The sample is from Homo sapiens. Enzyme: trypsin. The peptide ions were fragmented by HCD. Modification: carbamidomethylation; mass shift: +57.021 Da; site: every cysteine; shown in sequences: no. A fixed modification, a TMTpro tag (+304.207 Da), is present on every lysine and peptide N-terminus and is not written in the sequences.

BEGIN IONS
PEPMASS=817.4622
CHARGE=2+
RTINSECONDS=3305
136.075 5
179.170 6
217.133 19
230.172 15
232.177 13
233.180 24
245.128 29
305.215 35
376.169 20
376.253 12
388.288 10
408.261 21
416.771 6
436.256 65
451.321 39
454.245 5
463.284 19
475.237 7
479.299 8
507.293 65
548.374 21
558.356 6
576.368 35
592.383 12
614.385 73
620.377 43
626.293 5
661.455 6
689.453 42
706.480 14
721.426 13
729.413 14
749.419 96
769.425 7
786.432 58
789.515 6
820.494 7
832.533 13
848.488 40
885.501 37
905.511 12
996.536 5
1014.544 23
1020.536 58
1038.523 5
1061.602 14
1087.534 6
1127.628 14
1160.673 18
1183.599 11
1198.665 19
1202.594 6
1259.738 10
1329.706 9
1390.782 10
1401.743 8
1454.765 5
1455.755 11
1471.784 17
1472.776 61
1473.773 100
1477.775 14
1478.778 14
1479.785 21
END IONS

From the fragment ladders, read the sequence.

Neutral precursor mass: 1632.910 Da, from m/z 817.4622 at charge 2+.

From a start of water plus a proton (19.018), the y ions read from the C-terminal end:
y1 451.321: +432.303 = K(+304.21)
y2 614.385: +163.064 = Y
y3 729.413: +115.028 = D
y4 786.432: +57.019 = G
y5 885.501: +99.069 = V
y6 1014.544: +129.043 = E
y7 1127.628: +113.084 = L/I
y8 1198.665: +71.037 = A
Whole peptide (MH+) minus the last y ion: 435.25 = M with the terminal +304.21

b ladder from the N-terminus, baseline proton = 1.007:
b1 436.256: +435.249 = M with the terminal +304.21
b2 507.293: +71.037 = A
b3 620.377: +113.084 = L/I
b4 749.419: +129.042 = E
b5 848.488: +99.069 = V
b6 905.511: +57.023 = G
b7 1020.536: +115.025 = D
b8 1183.599: +163.063 = Y
Subtracting water and the last b ion from MH+: 432.31 = K(+304.21)

The matched peptide reads MALEVGDYK and has a calculated mass of 1632.904 Da. The steps do not tell L from I, so the letters chosen there are not shown by the ladders.

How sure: almost certain, 99%
Annotation: b4 = 749.419, y2 = 614.385, b2 = 507.293, b1 = 436.256, y4 = 786.432, b7 = 1020.536, b3 = 620.377, b5 = 848.488, y1 = 451.321, y5 = 885.501, whole tag = 305.215, y6 = 1014.544, a1 = 408.261, y8 = 1198.665, y3 = 729.413, y7 = 1127.628, a4 = 721.426, a3 = 592.383, b6 = 905.511, b8 = 1183.599, a2 = 479.299, a5 = 820.494, imm Y = 136.075, y6-H2O = 996.536